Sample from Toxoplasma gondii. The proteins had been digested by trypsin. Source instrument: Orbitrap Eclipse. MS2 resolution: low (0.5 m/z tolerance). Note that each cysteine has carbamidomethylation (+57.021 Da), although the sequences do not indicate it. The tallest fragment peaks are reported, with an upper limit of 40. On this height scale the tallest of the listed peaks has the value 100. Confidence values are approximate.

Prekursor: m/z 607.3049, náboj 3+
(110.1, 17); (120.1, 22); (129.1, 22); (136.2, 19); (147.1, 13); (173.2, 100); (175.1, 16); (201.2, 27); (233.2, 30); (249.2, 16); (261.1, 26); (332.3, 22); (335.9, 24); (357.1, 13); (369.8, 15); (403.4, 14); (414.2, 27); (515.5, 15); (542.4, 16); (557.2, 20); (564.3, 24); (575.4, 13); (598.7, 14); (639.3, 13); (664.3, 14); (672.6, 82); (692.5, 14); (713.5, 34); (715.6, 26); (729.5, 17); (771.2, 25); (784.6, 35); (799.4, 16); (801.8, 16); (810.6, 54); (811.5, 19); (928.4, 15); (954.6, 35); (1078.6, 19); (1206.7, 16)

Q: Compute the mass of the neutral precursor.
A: First m/z − 1.00728, then × 3: 1818.893 Da.

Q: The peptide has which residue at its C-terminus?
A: Arginine, i.e. R.

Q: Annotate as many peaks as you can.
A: 175.1 [y1 +R], 564.3 [y4 +ELF], 692.5 [y5 +Q], 1078.6 [y8 +EQE], 1206.7 [y9 +Q], 672.6 [y10++ +H], 810.6 [y12++ +YI], 201.2 [b2 +TV], 173.2 [a2], 110.1 [immonium H], 120.1 [immonium F], 136.2 [immonium Y]

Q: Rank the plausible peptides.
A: {"TVYIHQEQEQELFR": "confident"}

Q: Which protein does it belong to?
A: ABC transporter transmembrane region domain-containing protein (TGME49_209190, A0A125YYJ9), residues 281 to 294.

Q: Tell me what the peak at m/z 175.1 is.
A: The signal at m/z 175.1 corresponds to y1, namely the last residue (R), charge 1+.

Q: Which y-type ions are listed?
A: y1, y4, y5, y8, y9, y10 and y12.